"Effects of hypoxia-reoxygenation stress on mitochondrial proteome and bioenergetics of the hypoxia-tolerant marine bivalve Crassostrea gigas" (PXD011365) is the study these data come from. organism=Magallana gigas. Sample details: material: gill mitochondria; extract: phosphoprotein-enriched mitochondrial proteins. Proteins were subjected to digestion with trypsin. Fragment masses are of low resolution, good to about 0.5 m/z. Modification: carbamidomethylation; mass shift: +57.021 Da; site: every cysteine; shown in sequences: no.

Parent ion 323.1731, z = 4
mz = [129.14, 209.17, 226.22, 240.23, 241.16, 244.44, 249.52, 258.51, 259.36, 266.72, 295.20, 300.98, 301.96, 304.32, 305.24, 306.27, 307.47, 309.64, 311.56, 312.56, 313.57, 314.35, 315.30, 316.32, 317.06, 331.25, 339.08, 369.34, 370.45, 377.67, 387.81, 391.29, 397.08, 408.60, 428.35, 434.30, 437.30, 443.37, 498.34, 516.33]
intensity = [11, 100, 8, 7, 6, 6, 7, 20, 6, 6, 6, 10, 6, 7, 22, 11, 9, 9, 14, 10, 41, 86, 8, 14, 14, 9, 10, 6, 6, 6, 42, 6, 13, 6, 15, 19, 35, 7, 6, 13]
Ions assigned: 209.17 = y4++; 266.72 = y5++; 331.25 = y6++; 387.81 = y7++; 397.08 = y10+++; 516.33 = b4; 437.30 = b7++; 129.14 = y1-H2O; 240.23 = b2-H2O; 428.35 = b7-H2O++
ID: TREELEDAKAK
Confidence in the match: 0.99
Mods: none
Chemical formula: C53H92N16O21
Bond coverage: 5 of 10
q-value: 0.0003
Precursor neutral mass: 1288.663 Da
Order not shown by the fragments: R2-E4, A8-K11